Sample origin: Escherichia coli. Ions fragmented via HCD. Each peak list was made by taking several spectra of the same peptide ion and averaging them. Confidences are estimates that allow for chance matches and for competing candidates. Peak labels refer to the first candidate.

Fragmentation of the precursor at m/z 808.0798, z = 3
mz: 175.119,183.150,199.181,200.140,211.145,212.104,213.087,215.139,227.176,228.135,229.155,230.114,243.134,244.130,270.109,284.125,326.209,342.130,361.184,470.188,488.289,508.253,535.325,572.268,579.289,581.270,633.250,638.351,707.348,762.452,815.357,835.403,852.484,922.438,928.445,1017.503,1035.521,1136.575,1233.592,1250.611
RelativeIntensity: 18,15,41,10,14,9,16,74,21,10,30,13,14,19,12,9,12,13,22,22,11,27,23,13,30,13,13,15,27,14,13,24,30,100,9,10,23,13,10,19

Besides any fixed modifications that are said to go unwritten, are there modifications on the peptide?
None.

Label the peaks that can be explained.
y8 = 922.44; int. TL = 215.14; a2 = 199.18; y5 = 579.29; y4 = 508.25; y6 = 707.35; y7 = 835.40; y9 = 1035.52; int. PDEQ = 470.19; y3 = 361.18; b2 = 227.18; y11 = 1250.61; y1 = 175.12; int. PD = 213.09; int. LP-CO = 183.15; int. LP = 211.15; int. PDE = 342.13; int. PDEQY = 633.25; y10 = 1136.58; y9-H2O = 1017.50; y11-NH3 = 1233.59; int. LN-CO = 200.14; int. LN = 228.14; b8-H2O = 928.45

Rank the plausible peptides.
LLPDEQYSLLNTLSQQAFGER
How sure: 99%

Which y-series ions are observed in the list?
y1, y3, y4, y5, y6, y7, y8, y9, y10 and y11.